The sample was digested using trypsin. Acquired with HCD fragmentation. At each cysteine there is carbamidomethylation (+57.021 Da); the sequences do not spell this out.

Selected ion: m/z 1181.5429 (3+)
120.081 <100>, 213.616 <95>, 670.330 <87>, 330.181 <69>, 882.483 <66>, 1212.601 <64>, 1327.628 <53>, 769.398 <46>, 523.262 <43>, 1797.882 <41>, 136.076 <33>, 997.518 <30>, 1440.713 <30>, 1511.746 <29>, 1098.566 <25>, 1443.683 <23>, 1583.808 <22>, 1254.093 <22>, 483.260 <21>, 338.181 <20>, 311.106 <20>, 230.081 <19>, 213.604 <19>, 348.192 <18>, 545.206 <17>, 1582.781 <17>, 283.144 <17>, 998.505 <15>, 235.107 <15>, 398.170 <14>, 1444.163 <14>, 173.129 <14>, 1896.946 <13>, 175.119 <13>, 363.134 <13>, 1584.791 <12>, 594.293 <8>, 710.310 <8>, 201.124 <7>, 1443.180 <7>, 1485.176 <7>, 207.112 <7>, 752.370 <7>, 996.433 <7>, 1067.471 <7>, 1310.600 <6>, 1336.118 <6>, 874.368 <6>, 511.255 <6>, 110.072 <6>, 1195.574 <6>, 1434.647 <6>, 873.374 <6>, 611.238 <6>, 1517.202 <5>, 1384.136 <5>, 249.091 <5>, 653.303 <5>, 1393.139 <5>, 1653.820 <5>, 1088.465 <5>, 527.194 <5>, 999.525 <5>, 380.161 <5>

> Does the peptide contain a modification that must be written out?
Yep: oxidation on M5.

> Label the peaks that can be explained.
y1 +R = 175.119 | y2 +Y = 338.181 | y4 +GQ = 523.262 | y5 +F = 670.330 | y6 +V = 769.398 | y7 +L = 882.483 | y8 +D = 997.518 | y9 +T = 1098.566 | y10 +N = 1212.601 | y11 +D = 1327.628 | y12 +L = 1440.713 | y13 +A = 1511.746 | y14 +A = 1582.781 | y15 +A = 1653.820 | y17 +GS = 1797.882 | y18 +V = 1896.946 | y24++ = 1254.093 | y27++ +TNY = 1443.180 | b2 +IS = 201.124 | b3 +F = 348.192 | b4 +Y = 511.255 | b7 +M[Oxidation]TN = 873.374 | y5-NH3 = 653.303 | y6-NH3 = 752.370 | y10-NH3 = 1195.574 | y11-NH3 = 1310.600 | y26-NH3++ = 1384.136 | y27-NH3++ = 1434.647 | b3-H2O = 330.181 | b5-CH4SO = 594.293 | a2 = 173.129 | a4 = 483.260 | SF-CO internal = 207.112 | SF internal = 235.107 | M[Oxidation]T internal = 249.091 | YM[Oxidation] internal = 311.106 | M[Oxidation]TN internal = 363.134 | SFY-H2O internal = 380.161 | SFY internal = 398.170 | SFYM[Oxidation] internal = 545.206 | imm. H = 110.072 | imm. F = 120.081 | imm. Y = 136.076 | y27++ isotope = 1443.683

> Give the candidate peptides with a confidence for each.
- ISFYM[Oxidation]TNYGEEGTHVGSAAALDNTDLVFGQYR (prob. 99%)

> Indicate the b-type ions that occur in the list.
b2, b3, b4 and b7.